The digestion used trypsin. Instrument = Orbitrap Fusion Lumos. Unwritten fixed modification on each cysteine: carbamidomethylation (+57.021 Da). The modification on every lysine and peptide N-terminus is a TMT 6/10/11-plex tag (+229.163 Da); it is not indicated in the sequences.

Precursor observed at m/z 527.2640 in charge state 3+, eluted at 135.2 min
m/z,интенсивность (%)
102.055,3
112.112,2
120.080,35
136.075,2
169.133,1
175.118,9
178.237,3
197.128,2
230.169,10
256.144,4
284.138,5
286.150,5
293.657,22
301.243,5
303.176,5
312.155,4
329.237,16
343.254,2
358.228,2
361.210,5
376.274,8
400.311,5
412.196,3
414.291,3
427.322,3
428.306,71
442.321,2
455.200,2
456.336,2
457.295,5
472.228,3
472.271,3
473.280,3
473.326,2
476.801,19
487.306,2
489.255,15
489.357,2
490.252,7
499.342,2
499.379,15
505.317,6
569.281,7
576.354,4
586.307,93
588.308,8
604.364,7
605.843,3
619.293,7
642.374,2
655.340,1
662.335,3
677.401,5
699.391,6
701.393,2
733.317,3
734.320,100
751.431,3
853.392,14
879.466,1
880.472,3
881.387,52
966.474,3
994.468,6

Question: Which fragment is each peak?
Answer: Imm-E 102.055 | Imm-F 120.080 | y1 175.118 | intact tag 230.169 | int(PW-CO) 256.144 | int(PW) 284.138 | y2-NH3 286.150 | y4++ 293.657 | y2 303.176 | b1 361.210 | int(PWQ) 412.196 | y3-NH3 472.228 | y3 489.255 | b2 490.252 | y4-NH3 569.281 | y4 586.307 | b3 619.293 | y5 699.391 | b4 734.320 | a5 853.392 | b5 881.387 | a6 966.474 | b6 994.468

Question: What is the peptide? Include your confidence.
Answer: MEEDFLPWQR, high

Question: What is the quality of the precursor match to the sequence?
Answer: Using the theoretical m/z of 527.2641, one obtains an error of -0.1 ppm.

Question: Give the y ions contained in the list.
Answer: y1, y2, y3, y4 and y5.

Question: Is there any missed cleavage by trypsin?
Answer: Missed cleavages: none.